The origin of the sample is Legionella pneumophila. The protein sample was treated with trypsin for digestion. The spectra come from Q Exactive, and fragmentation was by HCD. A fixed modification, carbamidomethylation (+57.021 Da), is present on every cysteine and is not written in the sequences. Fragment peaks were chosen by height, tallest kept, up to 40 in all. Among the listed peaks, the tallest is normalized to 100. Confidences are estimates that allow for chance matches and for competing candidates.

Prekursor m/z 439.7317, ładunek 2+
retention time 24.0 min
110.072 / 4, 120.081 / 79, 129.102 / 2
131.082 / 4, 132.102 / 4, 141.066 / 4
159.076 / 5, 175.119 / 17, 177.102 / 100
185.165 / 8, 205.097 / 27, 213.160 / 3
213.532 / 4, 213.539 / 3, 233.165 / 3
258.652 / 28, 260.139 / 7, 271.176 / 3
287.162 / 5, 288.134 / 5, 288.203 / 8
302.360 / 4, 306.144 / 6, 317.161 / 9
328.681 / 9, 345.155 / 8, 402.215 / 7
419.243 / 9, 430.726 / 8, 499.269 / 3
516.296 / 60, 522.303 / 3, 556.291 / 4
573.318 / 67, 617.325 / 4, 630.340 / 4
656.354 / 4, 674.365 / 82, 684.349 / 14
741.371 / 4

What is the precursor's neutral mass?
By the relation M = (m/z − 1.00728) × 2, M is 877.449 Da.

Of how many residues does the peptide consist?
Residues: 8.

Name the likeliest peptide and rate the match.
GFTGPMLR, very strong, 99%

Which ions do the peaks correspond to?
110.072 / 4 unknown, 120.081 / 79 F immonium, 129.102 / 2 unknown
131.082 / 4 int. TG-28, 132.102 / 4 unknown, 141.066 / 4 int. TG-18
159.076 / 5 int. TG, 175.119 / 17 y1, 177.102 / 100 a2
185.165 / 8 unknown, 205.097 / 27 b2, 213.160 / 3 unknown
213.532 / 4 unknown, 213.539 / 3 unknown, 233.165 / 3 unknown
258.652 / 28 y4^2, 260.139 / 7 unknown, 271.176 / 3 y2-17
287.162 / 5 y5^2, 288.134 / 5 b3-18, 288.203 / 8 y2
302.360 / 4 unknown, 306.144 / 6 b3, 317.161 / 9 unknown
328.681 / 9 y6-18^2, 345.155 / 8 b4-18, 402.215 / 7 y3-17
419.243 / 9 y3, 430.726 / 8 p-18^2, 499.269 / 3 y4-17
516.296 / 60 y4, 522.303 / 3 unknown, 556.291 / 4 y5-17
573.318 / 67 y5, 617.325 / 4 unknown, 630.340 / 4 unknown
656.354 / 4 y6-18, 674.365 / 82 y6, 684.349 / 14 unknown
741.371 / 4 unknown

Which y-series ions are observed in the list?
y1, y2, y3, y4, y5 and y6.

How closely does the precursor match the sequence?
+1.0 ppm, based on a calculated m/z of 439.7313.

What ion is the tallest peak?
m/z 177.102 is assigned as a2, that is, the first 2 residues (GF), charge 1+, minus CO.